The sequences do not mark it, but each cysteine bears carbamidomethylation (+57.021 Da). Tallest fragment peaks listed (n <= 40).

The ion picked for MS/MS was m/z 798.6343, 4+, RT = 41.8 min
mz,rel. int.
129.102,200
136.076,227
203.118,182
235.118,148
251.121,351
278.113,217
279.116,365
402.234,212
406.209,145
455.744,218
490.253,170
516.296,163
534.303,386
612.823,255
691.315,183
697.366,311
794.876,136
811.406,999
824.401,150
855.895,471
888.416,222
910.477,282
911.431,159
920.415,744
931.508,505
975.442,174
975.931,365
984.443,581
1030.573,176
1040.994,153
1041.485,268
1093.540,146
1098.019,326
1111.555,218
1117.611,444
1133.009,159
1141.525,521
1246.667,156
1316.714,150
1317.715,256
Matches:
1) HPVTVYNVSNLQESLEAEEM[Oxidation]DEETKRK, 0.90
Modified residues: oxidation on M20
Chemical formula: C134H215N37O51S
Monoisotopic mass: 3190.5088 Da
Share of listed intensity explained: 69%
Source protein: Zinc finger FYVE domain-containing protein 1 (ZFYVE1, Q9HBF4)
Residues: 116-142
Neutral mass: 3190.508 Da
Fragment matches: 691.315 [y11^2], 855.895 [y14^2], 920.415 [y15^2], 984.443 [y16^2], 1040.994 [y17^2], 1098.019 [y18^2], 1141.525 [y19^2], 235.118 [b2], 534.303 [b5], 697.366 [b6], 811.406 [b7], 406.209 [b7^2], 910.477 [b8], 455.744 [b8^2], 1111.555 [b10], 612.823 [b11^2], 129.102 [y1-H2O], 888.416 [y15-CH4SO^2], 975.442 [y16-H2O^2], 975.931 [y16-NH3^2], 1133.009 [y19-NH3^2], 516.296 [b5-H2O], 490.253 [b9-H2O^2], 1093.540 [b10-H2O], 278.113 [int(YN)], 136.076 [imm Y]

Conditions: The sample derives from Homo sapiens. Cleaved with trypsin. How were the ions fragmented? By HCD.